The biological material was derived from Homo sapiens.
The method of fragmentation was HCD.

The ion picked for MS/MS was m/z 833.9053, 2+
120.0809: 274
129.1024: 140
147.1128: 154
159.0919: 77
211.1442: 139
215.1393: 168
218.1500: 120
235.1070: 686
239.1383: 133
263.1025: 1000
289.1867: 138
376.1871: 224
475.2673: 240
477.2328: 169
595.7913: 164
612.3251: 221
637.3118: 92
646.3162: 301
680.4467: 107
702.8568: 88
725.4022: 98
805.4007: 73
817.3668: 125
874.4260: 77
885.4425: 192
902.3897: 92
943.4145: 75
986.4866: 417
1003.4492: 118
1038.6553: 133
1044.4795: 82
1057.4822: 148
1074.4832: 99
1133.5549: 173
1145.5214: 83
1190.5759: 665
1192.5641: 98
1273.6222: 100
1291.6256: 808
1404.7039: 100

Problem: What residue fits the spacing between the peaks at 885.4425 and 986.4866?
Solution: Peak-to-peak difference 101.0441; matches threonine (T), residue mass 101.0477.

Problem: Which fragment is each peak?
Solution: {"imm(F)": 120.0809, "y1-H2O": 129.1024, "y1": 147.1128, "imm(W)": 159.0919, "internal IT": 215.1393, "y2": 218.1500, "a2": 235.1070, "b2": 263.1025, "y3": 289.1867, "b3": 376.1871, "y4": 475.2673, "b4": 477.2328, "y10(2+)": 595.7913, "y5": 612.3251, "y11-H2O(2+)": 637.3118, "y11(2+)": 646.3162, "y12(2+)": 702.8568, "y6": 725.4022, "y7": 885.4425, "y8": 986.4866, "y9": 1133.5549, "y10": 1190.5759, "y11-H2O": 1273.6222, "y11": 1291.6256, "y12": 1404.7039}

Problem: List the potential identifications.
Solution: DFITGFTC(+57.02)LHWAAK - confident

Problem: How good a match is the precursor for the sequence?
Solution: A theoretical m/z of 833.9060 puts the error at -0.8 ppm.

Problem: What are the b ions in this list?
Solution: b2, b3 and b4.

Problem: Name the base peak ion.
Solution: mz=263.1025; ion=b2; description=the first 2 residues (DF), charge 1+